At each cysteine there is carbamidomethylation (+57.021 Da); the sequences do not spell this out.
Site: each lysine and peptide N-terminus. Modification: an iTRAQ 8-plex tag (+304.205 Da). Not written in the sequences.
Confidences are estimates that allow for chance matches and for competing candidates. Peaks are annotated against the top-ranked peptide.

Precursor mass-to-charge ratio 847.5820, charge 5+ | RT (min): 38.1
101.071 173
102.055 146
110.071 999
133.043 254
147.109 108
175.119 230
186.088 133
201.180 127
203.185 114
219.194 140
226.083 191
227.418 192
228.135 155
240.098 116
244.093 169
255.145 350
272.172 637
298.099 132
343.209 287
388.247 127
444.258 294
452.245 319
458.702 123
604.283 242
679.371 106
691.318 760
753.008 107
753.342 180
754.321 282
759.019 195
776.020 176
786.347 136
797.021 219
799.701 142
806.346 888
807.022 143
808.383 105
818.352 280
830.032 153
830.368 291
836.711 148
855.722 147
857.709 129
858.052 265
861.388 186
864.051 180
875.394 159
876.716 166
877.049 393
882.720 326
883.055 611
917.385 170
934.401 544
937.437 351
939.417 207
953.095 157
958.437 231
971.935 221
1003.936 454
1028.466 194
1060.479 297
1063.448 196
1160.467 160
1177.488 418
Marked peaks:
  175.119 y1
  272.172 y2
  343.209 y3
  444.258 y4
  604.283 y5
  691.318 y6
  806.346 y7
  934.401 y8
  1063.448 y9
  1177.488 y10
  452.245 b1
  679.371 b3
  754.321 b9^2+
  818.352 b10^2+
  939.417 b12^2+
  1003.936 b13^2+
  1060.479 b14^2+
  753.008 b15^3+
  830.032 b17^3+
  882.720 b19^3+
  958.437 b21^3+
  255.145 y2-17
  917.385 y8-17
  458.702 y8-18^2+
  1160.467 y10-17
  186.088 int(AN)
  226.083 int(NE-18)
  228.135 int(VQ)
  244.093 int(NE)
  298.099 int(CH)
  101.071 immonium Q
  102.055 immonium E
  110.071 immonium H
  133.043 immonium C(cam)
  753.342 b15^3+ isotope
  830.368 b17^3+ isotope
  883.055 b19^3+ isotope
Candidates:
1. M[Oxidation]VQEQCCHNQLEELHCATGINLANEQDSCTAPR - 99%
PTMs: oxidation on M1; Precursor mass error: +0.6 ppm; Explained intensity: 71%; Taxon: Capra hircus; Measured neutral mass: 4232.874 Da; Order not fixed by the main ion series: V2-Q3, E4-N9, L11-E12, C16-A17, T18-G19, I20-N21, L22-A23

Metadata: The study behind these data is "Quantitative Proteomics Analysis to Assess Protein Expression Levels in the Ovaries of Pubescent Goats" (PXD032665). The sample derives from Capra hircus. The sample: strain: Anhui white goat; material: ovary; itraq mix: prepubertal and pubertal ovaries. Digestion enzyme: trypsin. Measured on Q Exactive HF.